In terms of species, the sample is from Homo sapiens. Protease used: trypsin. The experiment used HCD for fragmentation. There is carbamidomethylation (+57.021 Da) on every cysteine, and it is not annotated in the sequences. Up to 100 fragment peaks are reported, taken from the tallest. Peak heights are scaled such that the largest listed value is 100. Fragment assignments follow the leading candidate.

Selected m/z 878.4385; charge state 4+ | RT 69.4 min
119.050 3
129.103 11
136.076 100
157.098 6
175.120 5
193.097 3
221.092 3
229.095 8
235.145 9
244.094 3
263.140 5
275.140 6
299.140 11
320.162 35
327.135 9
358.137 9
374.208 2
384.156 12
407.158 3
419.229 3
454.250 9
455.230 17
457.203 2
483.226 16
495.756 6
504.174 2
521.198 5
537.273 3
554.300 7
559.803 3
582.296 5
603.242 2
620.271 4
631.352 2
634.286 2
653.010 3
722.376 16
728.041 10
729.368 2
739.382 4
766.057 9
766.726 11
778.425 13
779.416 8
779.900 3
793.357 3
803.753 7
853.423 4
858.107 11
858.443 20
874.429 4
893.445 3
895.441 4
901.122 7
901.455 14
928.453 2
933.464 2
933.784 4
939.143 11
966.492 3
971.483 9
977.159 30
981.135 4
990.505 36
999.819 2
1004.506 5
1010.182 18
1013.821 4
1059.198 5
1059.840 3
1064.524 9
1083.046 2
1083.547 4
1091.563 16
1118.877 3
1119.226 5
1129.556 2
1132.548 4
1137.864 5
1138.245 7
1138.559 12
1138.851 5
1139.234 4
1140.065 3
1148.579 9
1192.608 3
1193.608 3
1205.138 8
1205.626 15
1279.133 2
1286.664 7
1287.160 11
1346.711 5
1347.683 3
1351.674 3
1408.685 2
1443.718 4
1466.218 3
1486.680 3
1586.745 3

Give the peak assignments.
136.076	immonium Y
990.505	y8+
320.162	b3+
977.159	y24+++
858.443	y21+++ 13C
1010.182	y25+++
455.230	a4+
1091.563	y18++
722.376	y12++
483.226	b4+
901.455	y22+++ 13C
778.425	y6+
384.156	GYY internal
858.107	y21+++
1287.160	y21++ 13C
939.143	y23+++
129.103	a2+
299.140	YY-CO internal
728.041	y18+++
1148.579	y19++
235.145	YV-CO internal
1064.524	y26+++
327.135	YY internal
766.057	y19+++
454.250	PPMK internal
358.137	NNE internal
229.095	NN internal
1205.138	y20++
554.300	a5+
803.753	y20+++
901.122	y22+++
1286.664	y21++
157.098	b2+
495.756	y8++
175.120	y1+
263.140	YV internal
582.296	b5+
521.198	NNEY internal
1346.711	y11+
1083.547	y18-NH3++ 13C
193.097	GY-CO internal
893.445	y7+
221.092	GY internal
244.094	NE internal
793.357	b7-NH3+
407.158	NEY internal
1140.065	y19-NH3++
1118.877	y27+++
559.803	y9++
631.352	y5+
457.203	VNNE internal
1083.046	y18-NH3++

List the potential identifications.
VGYYVNNEYLNPELRENPPMKPDFSQLQR (almost certain, 99%)

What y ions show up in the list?
y1, y5, y6, y7, y8, y9, y11, y12, y18, y19, y20, y21, y22, y23, y24, y25, y26 and y27.

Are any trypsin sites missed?
Count: 1. Location: after R15.

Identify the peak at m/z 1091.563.
m/z 1091.563 = y18++; the last 18 residues (PELRENPPMKPDFSQLQR), charge 2+.